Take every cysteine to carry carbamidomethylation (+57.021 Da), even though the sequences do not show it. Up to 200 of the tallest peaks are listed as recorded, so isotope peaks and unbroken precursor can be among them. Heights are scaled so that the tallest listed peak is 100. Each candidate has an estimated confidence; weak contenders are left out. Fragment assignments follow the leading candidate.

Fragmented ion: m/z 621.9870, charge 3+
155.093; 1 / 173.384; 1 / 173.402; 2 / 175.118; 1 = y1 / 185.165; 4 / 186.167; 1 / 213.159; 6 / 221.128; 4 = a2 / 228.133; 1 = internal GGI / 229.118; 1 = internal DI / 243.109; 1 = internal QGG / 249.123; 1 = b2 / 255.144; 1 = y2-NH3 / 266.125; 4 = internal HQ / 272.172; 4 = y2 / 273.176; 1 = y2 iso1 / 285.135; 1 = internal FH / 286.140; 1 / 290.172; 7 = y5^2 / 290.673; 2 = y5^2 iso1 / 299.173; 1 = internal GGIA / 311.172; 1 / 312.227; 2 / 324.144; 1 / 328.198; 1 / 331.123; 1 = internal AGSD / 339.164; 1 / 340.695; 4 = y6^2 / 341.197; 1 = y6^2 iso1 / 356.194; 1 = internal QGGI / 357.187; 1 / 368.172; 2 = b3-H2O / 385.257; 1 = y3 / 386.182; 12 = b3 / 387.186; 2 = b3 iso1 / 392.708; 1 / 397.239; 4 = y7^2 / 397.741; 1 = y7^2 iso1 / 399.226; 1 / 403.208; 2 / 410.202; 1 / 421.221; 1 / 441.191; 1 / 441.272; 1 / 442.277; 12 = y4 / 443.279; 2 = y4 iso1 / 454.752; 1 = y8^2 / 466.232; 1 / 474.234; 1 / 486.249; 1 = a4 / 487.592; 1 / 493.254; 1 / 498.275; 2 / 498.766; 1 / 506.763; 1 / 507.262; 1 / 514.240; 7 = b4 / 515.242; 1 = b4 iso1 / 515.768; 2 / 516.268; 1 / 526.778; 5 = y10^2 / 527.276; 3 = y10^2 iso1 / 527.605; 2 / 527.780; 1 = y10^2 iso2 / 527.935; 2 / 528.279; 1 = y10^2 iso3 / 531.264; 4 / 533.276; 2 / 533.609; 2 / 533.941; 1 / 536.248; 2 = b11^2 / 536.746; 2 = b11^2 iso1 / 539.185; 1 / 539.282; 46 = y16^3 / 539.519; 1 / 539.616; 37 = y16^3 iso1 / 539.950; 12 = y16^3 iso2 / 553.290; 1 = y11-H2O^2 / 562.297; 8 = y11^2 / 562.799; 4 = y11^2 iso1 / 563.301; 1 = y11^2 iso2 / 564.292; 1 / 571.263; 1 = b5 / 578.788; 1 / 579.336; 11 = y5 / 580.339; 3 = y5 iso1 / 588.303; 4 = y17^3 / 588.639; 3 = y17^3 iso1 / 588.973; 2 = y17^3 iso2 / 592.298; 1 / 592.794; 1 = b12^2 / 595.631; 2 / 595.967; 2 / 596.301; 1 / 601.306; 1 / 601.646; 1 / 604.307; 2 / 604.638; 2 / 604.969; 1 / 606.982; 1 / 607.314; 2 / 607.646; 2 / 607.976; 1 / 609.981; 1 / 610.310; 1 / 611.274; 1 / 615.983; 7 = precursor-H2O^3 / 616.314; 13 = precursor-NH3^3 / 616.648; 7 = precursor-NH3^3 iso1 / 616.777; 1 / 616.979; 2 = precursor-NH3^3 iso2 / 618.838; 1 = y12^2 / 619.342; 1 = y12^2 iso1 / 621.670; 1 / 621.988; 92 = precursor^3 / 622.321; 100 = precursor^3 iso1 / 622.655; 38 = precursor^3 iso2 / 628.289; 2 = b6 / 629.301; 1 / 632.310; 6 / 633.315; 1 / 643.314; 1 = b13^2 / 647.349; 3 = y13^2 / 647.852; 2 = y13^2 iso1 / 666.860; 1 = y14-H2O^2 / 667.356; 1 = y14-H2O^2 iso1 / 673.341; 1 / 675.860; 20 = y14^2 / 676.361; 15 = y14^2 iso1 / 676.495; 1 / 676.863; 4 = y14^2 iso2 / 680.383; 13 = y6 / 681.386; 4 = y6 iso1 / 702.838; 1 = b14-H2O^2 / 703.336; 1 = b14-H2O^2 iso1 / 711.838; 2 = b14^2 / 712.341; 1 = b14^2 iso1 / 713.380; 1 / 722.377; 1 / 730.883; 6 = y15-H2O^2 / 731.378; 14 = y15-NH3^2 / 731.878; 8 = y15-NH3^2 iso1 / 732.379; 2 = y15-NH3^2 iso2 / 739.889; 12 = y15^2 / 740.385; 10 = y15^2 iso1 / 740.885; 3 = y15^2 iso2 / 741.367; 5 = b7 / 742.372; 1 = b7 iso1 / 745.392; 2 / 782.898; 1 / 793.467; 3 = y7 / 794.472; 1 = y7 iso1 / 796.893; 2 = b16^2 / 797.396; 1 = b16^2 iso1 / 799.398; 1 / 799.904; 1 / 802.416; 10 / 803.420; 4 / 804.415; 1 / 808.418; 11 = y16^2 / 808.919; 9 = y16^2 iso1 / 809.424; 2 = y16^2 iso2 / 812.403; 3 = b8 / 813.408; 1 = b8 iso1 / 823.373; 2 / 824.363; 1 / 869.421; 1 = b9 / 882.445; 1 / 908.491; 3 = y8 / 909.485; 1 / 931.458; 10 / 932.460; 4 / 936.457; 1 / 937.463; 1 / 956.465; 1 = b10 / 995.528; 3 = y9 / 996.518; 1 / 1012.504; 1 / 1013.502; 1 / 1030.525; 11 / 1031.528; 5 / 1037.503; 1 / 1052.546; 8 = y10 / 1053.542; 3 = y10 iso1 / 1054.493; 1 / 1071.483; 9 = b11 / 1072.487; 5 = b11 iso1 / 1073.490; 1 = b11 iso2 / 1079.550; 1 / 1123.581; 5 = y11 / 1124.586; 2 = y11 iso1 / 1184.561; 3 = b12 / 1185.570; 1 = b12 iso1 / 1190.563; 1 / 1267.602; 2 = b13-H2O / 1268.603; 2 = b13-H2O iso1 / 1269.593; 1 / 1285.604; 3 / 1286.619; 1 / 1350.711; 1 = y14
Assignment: TFHQGGIAGSDITHGLPR, 99%
Mods: none
Chemical formula: C81H126N26O25
Precursor mass error: +0.2 ppm
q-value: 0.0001
Protein: DNA-directed RNA polymerase subunit beta' (rpoC, A0A0D8FX28)
Neutral mass: 1862.939 Da

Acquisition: The sample under study is from Ferrimicrobium acidiphilum DSM 19497. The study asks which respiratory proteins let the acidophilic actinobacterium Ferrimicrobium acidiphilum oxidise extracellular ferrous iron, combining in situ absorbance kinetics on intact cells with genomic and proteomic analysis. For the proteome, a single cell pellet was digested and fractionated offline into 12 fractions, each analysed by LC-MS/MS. Experimental condition: run type: fraction series; strain: DSM 19497; material: cells; fraction: basic reverse phase fraction 10. Proteolysis: trypsin. Instrument: Orbitrap Fusion, HCD.